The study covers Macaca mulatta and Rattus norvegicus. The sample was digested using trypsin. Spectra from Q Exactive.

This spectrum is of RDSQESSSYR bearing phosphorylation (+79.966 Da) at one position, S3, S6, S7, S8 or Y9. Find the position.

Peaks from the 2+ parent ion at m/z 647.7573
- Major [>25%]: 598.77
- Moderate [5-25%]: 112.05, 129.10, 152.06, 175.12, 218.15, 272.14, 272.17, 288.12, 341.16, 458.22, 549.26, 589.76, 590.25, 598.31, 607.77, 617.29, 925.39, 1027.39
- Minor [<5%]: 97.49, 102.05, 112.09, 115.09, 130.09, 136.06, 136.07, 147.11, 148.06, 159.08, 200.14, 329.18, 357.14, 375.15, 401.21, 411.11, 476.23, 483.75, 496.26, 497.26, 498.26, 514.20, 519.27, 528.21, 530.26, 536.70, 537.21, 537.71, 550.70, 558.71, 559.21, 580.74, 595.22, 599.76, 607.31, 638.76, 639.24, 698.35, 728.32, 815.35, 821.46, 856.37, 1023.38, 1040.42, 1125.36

Assigned site S3: RDS[+79.9663]QESSSYR. For y6+ at 728.32 and y7+ at 856.37, S3 gives a match and placement on S6 gives none. y6+ at 728.32 and y7+ at 856.37 will fit S3 but will not fit S7. A fit to y6+ at 728.32 and y7+ at 856.37 is obtained with S3 and not with S8.

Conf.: 0.95
Fragment assignments:
| m/z | ion |
|---|---|
| 102.05 | immonium E |
| 112.09 | immonium R-NH3 |
| 136.07 | immonium Y |
| 175.12 | y1+ |
| 272.14 | b2+ |
| 341.16 | b3-H3PO4+ |
| 598.77 | precursor-H3PO4++ |
| 638.76 | precursor-H2O++ |
| 639.24 | precursor-NH3++ |
| 728.32 | y6+ |
| 856.37 | y7+ |
| 925.39 | y8-H3PO4+ |
| 1023.38 | y8+ |
| 1040.42 | y9-H3PO4+ |